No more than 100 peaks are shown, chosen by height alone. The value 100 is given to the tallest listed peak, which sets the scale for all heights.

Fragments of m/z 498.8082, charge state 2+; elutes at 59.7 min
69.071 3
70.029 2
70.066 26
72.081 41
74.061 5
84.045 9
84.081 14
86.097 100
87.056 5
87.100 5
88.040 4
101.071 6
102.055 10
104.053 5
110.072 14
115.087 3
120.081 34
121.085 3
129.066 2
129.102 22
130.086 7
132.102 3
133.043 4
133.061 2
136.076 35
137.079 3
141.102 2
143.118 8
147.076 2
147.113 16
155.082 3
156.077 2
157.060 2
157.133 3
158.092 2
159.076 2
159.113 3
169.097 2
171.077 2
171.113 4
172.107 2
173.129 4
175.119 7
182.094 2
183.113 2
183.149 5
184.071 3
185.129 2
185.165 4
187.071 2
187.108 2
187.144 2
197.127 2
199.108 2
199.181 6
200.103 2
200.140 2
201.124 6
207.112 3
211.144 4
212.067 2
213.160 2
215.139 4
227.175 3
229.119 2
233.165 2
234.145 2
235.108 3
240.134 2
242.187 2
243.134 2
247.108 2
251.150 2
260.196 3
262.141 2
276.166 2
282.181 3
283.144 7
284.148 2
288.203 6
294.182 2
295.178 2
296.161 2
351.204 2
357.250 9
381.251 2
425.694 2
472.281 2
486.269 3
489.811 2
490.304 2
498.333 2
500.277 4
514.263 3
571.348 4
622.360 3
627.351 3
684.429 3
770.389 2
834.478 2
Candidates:
#1 QALIVDPIK - 99%
Mods: none; Formula: C46H81N11O13; Monoisotopic mass: 995.6015 Da; Mass error: +0.3 ppm; Matched intensity: 53%; Protein: Kinase, CMGC DYRK (GL50803_0017558, A8BU04); Position in protein: 1206-1214; Neutral mass: 995.602 Da
What each peak is: 147.11 = y(1), 260.20 = y(2), 357.25 = y(3), 472.28 = y(4), 571.35 = y(5), 684.43 = y(6), 200.10 = b(2), 129.10 = y(1)-18, 130.09 = y(1)-17, 242.19 = y(2)-18, 182.09 = b(2)-18, 295.18 = b(3)-18, 296.16 = b(3)-17, 622.36 = b(6)-18, 101.07 = a(1), 172.11 = a(2), 157.13 = int(AL-28), 183.15 = int(PI-28), 185.13 = int(AL), 185.17 = int(IV-28), 199.18 = int(LI-28), 211.14 = int(PI), 213.16 = int(IV), 227.18 = int(LI), 70.07 = immonium P, 72.08 = immonium V, 84.05 = immonium Q-17, 84.08 = immonium K-17, 86.10 = immonium L/I, 88.04 = immonium D, 87.10 = immonium L/I M+1

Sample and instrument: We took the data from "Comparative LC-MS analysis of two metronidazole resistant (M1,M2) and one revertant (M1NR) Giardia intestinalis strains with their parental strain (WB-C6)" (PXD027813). Taxon: Giardia lamblia ATCC 50803. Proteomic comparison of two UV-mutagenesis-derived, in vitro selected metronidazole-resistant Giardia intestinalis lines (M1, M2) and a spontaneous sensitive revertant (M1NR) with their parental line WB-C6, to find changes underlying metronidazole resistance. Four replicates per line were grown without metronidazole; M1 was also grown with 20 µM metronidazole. Conditions of this sample: material: trophozoite cells; medium: TYI-S-33; strain: WB-C6; genotype: parental, metronidazole sensitive. The protease here was trypsin. Note that the data were acquired on Q Exactive Plus with HCD fragmentation.